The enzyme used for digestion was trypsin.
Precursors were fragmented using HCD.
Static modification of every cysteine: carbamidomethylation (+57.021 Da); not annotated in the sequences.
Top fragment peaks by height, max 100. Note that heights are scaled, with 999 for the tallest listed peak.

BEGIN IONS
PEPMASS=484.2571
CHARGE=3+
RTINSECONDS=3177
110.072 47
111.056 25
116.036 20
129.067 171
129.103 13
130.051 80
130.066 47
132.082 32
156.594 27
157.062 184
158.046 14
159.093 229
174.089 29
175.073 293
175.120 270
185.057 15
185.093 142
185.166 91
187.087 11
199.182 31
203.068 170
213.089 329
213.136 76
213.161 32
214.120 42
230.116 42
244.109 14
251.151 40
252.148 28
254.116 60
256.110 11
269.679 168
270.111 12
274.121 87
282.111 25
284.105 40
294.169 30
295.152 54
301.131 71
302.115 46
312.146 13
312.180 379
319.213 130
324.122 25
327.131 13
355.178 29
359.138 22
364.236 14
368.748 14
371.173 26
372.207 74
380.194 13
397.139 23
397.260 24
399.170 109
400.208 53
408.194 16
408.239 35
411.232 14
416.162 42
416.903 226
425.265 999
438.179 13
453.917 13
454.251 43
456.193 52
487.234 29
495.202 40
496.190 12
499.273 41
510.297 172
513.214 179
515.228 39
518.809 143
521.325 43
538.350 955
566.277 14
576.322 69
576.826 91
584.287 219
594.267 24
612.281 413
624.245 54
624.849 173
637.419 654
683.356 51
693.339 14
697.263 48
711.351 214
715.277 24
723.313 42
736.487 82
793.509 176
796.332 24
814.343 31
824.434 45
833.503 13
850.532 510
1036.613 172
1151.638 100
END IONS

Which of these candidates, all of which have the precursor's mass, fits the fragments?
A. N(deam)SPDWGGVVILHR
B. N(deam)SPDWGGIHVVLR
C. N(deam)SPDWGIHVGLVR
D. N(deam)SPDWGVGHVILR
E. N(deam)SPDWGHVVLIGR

Answer: A

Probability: 0.99
Explained peaks: 110.072 -> imm. H | 156.594 -> y_2²⁺ | 159.093 -> imm. W | 175.073 -> a_2 | 175.120 -> y_1 | 185.057 -> b_2-H2O | 185.093 -> internal-SP | 185.166 -> internal-VI-CO | 203.068 -> b_2 | 213.089 -> internal-PD | 213.136 -> y_3²⁺ | 213.161 -> internal-VI | 214.120 -> internal-GGV | 244.109 -> internal-WG | 251.151 -> internal-LH | 269.679 -> y_4²⁺ | 274.121 -> internal-DW-CO | 282.111 -> b_3-H2O | 294.169 -> y_2-H2O | 295.152 -> y_2-NH3 | 301.131 -> internal-WGG | 302.115 -> internal-DW | 312.180 -> y_2 | 319.213 -> y_5²⁺ | 359.138 -> internal-DWG | 364.236 -> internal-ILH | 368.748 -> y_6²⁺ | 397.139 -> b_4-H2O | 397.260 -> y_7²⁺ | 399.170 -> internal-PDW | 408.239 -> y_3-NH3 | 416.162 -> internal-DWGG | 416.903 -> y_11³⁺ | 425.265 -> y_3 | 456.193 -> internal-PDWG | 510.297 -> y_9-NH3²⁺ | 513.214 -> internal-PDWGG | 518.809 -> y_9²⁺ | 521.325 -> y_4-NH3 | 538.350 -> y_4 | 576.322 -> y_10²⁺ | 576.826 -> y_10²⁺ isotope | 612.281 -> internal-PDWGGV | 624.849 -> y_11²⁺ | 637.419 -> y_5 | 697.263 -> b_7-H2O | 715.277 -> b_7 | 736.487 -> y_6 | 793.509 -> y_7 | 796.332 -> b_8-H2O | 814.343 -> b_8 | 833.503 -> y_8-NH3 | 850.532 -> y_8 | 1036.613 -> y_9 | 1151.638 -> y_10